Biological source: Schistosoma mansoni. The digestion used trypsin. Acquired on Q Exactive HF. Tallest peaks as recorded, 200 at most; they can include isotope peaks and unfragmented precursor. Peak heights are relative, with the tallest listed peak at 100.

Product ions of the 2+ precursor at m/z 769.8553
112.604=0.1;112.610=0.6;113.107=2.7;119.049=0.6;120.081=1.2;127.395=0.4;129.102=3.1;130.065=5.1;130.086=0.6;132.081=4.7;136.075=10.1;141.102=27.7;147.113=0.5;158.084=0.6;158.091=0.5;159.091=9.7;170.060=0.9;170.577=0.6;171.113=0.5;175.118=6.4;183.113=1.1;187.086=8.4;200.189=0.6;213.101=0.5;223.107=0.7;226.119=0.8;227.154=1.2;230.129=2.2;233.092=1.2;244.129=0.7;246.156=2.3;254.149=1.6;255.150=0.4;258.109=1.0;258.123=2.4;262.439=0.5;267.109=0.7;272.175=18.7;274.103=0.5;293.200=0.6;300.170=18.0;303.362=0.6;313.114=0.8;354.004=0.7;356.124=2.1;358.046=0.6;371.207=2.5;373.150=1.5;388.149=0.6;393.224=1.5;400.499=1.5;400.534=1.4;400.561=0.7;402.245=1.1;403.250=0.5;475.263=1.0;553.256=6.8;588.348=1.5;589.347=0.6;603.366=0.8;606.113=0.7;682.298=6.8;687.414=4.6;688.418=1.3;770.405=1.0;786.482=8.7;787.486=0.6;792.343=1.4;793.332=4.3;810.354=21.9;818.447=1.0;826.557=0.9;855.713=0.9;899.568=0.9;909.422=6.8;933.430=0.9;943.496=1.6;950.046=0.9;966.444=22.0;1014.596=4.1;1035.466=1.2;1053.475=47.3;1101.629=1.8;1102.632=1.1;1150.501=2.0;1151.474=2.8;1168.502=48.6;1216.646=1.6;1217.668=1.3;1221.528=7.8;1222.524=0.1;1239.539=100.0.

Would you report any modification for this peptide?
Yes. Mods: carbamidomethylation on C10.

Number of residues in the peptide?
Residue count: 13.

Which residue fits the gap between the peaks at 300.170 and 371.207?
The distance between the peaks is 71.037, which fits the residue mass of alanine (A), 71.037.

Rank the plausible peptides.
LWADSGVQEC[Carbamidomethyl]FAR (confidence 0.99)

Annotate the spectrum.
120.08 [imm F]; 158.09 [y1-NH3]; 159.09 [imm W]; 175.12 [y1]; 226.12 [int(SGV-H2O)]; 230.13 [int(WA-CO)]; 244.13 [int(SGV)]; 246.16 [y2]; 258.11 [int(QE)]; 258.12 [int(WA)]; 272.18 [a2]; 274.10 [int(ADS)]; 300.17 [b2]; 371.21 [b3]; 373.15 [int(WAD)]; 393.22 [y3]; 553.26 [y4]; 682.30 [y5]; 792.34 [y6-H2O]; 793.33 [y6-NH3]; 810.35 [y6]; 909.42 [y7]; 966.44 [y8]; 1035.47 [y9-H2O]; 1053.48 [y9]; 1150.50 [y10-H2O]; 1151.47 [y10-NH3]; 1168.50 [y10]; 1221.53 [y11-H2O]; 1222.52 [y11-H2O 13C]; 1239.54 [y11]

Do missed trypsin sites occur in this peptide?
Missed cleavages: none.